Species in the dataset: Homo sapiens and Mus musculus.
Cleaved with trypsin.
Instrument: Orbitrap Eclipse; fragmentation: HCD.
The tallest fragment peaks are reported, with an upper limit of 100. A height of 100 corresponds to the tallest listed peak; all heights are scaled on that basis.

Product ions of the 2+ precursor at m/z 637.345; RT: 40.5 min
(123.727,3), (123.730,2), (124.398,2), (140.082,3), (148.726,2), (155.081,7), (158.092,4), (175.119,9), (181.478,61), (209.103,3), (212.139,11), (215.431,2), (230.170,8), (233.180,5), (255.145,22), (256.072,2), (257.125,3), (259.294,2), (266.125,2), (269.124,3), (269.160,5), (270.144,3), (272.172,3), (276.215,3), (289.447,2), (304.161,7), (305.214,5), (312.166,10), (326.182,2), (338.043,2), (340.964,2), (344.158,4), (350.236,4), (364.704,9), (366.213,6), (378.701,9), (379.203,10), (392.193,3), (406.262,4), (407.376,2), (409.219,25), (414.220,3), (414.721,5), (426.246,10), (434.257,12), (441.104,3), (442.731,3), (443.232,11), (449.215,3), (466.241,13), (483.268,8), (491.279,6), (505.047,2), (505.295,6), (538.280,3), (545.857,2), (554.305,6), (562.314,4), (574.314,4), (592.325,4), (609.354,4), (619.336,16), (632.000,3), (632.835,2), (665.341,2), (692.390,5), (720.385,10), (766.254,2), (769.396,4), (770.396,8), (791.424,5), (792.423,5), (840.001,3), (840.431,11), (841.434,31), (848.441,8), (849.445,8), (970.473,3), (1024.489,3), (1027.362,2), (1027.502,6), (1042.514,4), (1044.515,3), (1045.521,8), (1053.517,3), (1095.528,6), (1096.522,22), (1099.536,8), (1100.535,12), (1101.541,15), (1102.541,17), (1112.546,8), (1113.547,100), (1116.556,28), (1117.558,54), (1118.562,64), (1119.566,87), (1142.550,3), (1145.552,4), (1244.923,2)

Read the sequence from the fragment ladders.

Precursor: m/z 637.345; charge: 2+; neutral mass: 1272.675 Da.

Beginning at water plus a proton (19.018), read the y ions from the C-terminus:
y1 175.119: +156.101 = R
y2 272.172: +97.053 = P
y4 426.246: +154.074 = perhaps G + P (order unknown)
y5 483.268: +57.022 = G
y6 554.305: +71.037 = A
y8 769.396: +215.091 = perhaps N + T, or Q + S (order unknown)
y9 840.431: +71.035 = A
Final y -> MH+: 433.25 = a mass that would fit E, after taking off the terminal +304.21

b ladder, starting at 1.007 for a proton, read from the N-terminus:
b1 434.257: +433.250 = a mass that would fit E, after taking off the terminal +304.21
b2 505.295: +71.038 = A
b3 592.325: +87.030 = S
b4 720.385: +128.060 = Q
b5 791.424: +71.039 = A
b6 848.441: +57.017 = G

Reading, N- to C-terminus: [433.250 Da]ASQAG[154.074 Da]PR (unresolved stretches are given as masses).

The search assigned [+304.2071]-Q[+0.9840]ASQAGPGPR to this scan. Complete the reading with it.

Gap 433.250 -> [+304.2071]-Q[+0.9840] (433.250)
Gap 154.074 -> PG (154.074)
Its calculated mass is 1272.675 Da, and the precursor gives 1272.675.

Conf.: very high, 99%
Peaks accounted for: 158.092 (y1-17), 175.119 (y1), 255.145 (y2-17), 272.172 (y2), 305.214 (cleaved tag), 312.166 (y3-17), 406.262 (a1), 409.219 (y4-17), 426.246 (y4), 434.257 (b1), 466.241 (y5-17), 483.268 (y5), 505.295 (b2), 554.305 (y6), 574.314 (b3-18), 592.325 (b3), 665.341 (y7-17), 692.390 (a4), 720.385 (b4), 769.396 (y8), 791.424 (b5), 840.431 (y9), 848.441 (b6), 849.445 (b6+i)